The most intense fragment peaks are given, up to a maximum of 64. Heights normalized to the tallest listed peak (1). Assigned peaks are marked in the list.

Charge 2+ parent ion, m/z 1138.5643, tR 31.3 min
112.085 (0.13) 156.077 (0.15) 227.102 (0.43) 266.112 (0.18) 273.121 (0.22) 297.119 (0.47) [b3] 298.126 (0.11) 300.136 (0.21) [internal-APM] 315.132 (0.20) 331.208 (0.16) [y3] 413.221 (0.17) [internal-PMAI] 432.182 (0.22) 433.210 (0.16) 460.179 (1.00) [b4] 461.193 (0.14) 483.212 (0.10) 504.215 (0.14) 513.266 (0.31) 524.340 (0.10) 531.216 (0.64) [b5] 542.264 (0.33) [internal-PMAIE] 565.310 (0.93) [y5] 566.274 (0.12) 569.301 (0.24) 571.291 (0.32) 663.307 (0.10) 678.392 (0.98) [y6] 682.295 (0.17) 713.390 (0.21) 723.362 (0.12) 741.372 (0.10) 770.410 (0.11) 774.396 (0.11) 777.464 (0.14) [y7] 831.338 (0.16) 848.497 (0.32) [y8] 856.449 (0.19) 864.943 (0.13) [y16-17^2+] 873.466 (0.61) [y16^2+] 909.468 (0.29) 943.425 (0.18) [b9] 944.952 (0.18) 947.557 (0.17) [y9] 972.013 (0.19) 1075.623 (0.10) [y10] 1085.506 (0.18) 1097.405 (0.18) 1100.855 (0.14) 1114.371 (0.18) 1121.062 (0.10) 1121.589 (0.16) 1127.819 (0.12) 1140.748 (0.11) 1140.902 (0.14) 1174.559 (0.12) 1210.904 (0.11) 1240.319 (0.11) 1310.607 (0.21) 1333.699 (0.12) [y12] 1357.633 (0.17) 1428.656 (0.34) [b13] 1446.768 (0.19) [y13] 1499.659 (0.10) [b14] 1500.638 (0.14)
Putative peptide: [-17.0265]-QGQYAPMAIEEQVAVIYAGVR
Confidence in the match: 0.99
Modified residues: cyclisation to pyroglutamate on the N-terminus | Monoisotopic mass: 2275.1307 Da | Error: -7.3 ppm | Share of listed intensity explained: 50% | Cleavages seen: 12 of 20 | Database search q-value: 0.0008 | Observed mass: 2275.114 Da

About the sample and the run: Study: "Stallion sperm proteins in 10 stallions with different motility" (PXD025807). Organism of origin: Equus caballus. Experimental condition: material: spermatozoa; method: reversed-phase UHPLC, positive ESI, Q-TOF, auto MS/MS, label-free. Digestion of the proteins employed trypsin. How were the ions fragmented? By CID.